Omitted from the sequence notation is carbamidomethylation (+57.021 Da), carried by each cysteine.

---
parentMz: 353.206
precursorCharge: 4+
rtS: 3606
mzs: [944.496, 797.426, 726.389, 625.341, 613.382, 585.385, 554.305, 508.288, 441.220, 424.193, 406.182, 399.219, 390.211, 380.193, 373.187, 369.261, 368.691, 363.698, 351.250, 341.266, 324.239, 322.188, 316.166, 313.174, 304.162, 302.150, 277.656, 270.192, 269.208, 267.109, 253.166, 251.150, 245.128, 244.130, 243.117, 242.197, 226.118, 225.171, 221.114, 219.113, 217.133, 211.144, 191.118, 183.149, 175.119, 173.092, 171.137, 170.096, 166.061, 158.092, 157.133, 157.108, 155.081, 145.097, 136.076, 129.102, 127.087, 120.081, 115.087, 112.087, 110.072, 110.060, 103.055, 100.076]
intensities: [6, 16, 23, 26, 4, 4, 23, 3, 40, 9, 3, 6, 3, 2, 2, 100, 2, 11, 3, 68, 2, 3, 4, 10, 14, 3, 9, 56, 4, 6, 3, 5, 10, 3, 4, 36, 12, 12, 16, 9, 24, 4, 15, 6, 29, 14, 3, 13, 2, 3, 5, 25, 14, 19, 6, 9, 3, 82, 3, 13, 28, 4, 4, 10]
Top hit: RLVPFATALHER
Conf.: 99%
Alternatives: none
Modifications: none; Chemical formula: C64H104N20O16; Calculated monoisotopic mass: 1408.7939 Da; Share of listed intensity explained: 88%; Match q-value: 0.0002; Source protein: Apolipoprotein A-IV (APOA4, F6RZ27); Position in protein: 82-93; Protein's organism: Equus caballus; Order taken from the database: R1-L2
Peaks accounted for:
- b3, 369.261
- immonium F, 120.081
- a3, 341.266
- b2, 270.192
- y3, 441.220
- a2, 242.197
- y1, 175.119
- immonium H, 110.072
- y5, 625.341
- y1-H2O, 157.108
- int. PF-CO, 217.133
- y4, 554.305
- y6, 726.389
- int. AT-CO, 145.097
- y3++, 221.114
- y7, 797.426
- int. FA-CO, 191.118
- y2, 304.162
- int. AT, 173.092
- int. AT-H2O, 155.081
- immonium R-NH3, 112.087
- int. ATA-H2O, 226.118
- y6++, 363.698
- int. PF, 245.128
- y5++, 313.174
- y3-NH3, 424.193
- y4++, 277.656
- int. FA, 219.113
- y8, 944.496
- y7++, 399.219
- int. HE, 267.109
- int. LH, 251.150
- a5, 585.385
- int. PFA, 316.166
- b5, 613.382
- b2-NH3++, 127.087
- b2-NH3, 253.166
- y7-H2O++, 390.211
- b3-H2O, 351.250
- int. ALH, 322.188
- int. ATA, 244.130
- y1-NH3, 158.092
- int. LHE, 380.193

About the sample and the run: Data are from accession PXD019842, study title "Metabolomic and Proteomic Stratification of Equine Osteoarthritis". Organism(s): Equus caballus. Experimental condition: material: synovial fluid; extract: ProteoMiner depleted. The digestion used trypsin. These spectra were measured on Q Exactive.